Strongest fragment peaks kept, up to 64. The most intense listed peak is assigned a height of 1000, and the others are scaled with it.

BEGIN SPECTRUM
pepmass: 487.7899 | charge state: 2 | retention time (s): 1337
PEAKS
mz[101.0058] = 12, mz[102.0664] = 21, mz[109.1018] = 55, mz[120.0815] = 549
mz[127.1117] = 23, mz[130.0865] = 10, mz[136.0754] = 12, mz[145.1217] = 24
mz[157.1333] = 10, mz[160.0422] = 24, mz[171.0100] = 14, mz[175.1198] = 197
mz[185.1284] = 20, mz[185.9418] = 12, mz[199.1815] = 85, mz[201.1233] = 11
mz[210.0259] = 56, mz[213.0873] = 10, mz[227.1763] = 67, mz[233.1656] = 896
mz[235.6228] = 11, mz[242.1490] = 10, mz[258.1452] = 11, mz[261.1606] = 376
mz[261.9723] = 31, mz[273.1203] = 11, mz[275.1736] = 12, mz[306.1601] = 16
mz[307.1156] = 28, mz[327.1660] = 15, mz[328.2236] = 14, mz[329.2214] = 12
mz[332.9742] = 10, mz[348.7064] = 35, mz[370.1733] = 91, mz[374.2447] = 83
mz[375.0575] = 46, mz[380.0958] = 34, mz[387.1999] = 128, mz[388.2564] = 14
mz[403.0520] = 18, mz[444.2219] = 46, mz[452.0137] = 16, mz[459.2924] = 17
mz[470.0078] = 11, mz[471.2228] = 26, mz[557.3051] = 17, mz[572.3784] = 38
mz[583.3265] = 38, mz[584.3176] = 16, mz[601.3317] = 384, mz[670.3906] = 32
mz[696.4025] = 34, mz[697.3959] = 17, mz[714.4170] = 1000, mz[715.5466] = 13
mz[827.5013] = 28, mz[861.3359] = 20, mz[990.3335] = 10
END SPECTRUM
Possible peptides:
1) FILLTPDR [0.95]
Calculated monoisotopic mass: 973.5597 Da
Precursor mass error: +5.7 ppm
Share of listed intensity explained: 84%
Cleavages seen: 5 of 7
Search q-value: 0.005
Protein: CKLF-like MARVEL transmembrane domain-containing protein 2B (Cmtm2b, Q9DAC0)
Position in protein: 164-171
Organism: Mus musculus
Order not fixed by the main ion series: L4-T5, P6-D7
Peak annotations: 714.4170 y6; 233.1656 a2; 120.0815 Imm-F; 601.3317 y5; 261.1606 b2; 175.1198 y1; 387.1999 y3; 370.1733 y3-17; 199.1815 internal IL-28; 374.2447 b3; 227.1763 internal IL; 583.3265 y5-18; 348.7064 y6-18^2; 696.4025 y6-18; 827.5013 y7; 471.2228 y4-17; 697.3959 y6-17; 328.2236 internal LLT; 273.1203 y2-17; 235.6228 y4-18^2; 213.0873 internal PD

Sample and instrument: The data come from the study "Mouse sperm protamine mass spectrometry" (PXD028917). The sample was prepared from Mus musculus. The study looks for post-translational modifications on mouse protamine 1 to begin to understand the role of conserved non-arginine residues in sperm DNA compaction. Acid-extracted sperm protein was gel-separated, and the protamine band was digested with three different proteases, each analysed separately by LC-MS/MS. Conditions of this sample: material: sperm; extract: acid-extracted protein, gel band of protamine 1 and 2. Protease used: trypsin. Spectra were acquired on Q Exactive.